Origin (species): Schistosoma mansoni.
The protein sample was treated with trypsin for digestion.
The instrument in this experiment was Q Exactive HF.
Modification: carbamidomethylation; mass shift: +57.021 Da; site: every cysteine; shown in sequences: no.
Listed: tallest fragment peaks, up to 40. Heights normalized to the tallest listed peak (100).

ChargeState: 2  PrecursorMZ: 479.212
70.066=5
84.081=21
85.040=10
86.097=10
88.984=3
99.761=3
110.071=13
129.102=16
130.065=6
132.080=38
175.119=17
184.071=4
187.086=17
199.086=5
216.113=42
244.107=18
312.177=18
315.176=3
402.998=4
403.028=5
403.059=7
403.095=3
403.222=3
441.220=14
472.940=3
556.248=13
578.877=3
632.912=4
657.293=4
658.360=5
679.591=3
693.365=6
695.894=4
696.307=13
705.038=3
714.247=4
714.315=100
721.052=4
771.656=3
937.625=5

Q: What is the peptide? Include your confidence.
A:
  GWGTDEHR, near certain, 99%

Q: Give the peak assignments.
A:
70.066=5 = unassigned
84.081=21 = unassigned
85.040=10 = unassigned
86.097=10 = unassigned
88.984=3 = unassigned
99.761=3 = unassigned
110.071=13 = Imm-H
129.102=16 = unassigned
130.065=6 = unassigned
132.080=38 = unassigned
175.119=17 = y1
184.071=4 = unassigned
187.086=17 = unassigned
199.086=5 = unassigned
216.113=42 = a2
244.107=18 = b2
312.177=18 = y2
315.176=3 = unassigned
402.998=4 = unassigned
403.028=5 = unassigned
403.059=7 = unassigned
403.095=3 = unassigned
403.222=3 = unassigned
441.220=14 = y3
472.940=3 = unassigned
556.248=13 = y4
578.877=3 = unassigned
632.912=4 = unassigned
657.293=4 = y5
658.360=5 = unassigned
679.591=3 = unassigned
693.365=6 = unassigned
695.894=4 = unassigned
696.307=13 = y6-H2O
705.038=3 = unassigned
714.247=4 = unassigned
714.315=100 = y6
721.052=4 = unassigned
771.656=3 = unassigned
937.625=5 = unassigned

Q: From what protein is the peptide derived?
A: Annexin (A0A3Q0KHN3), residues 41 to 48 (shared; other genes: 1).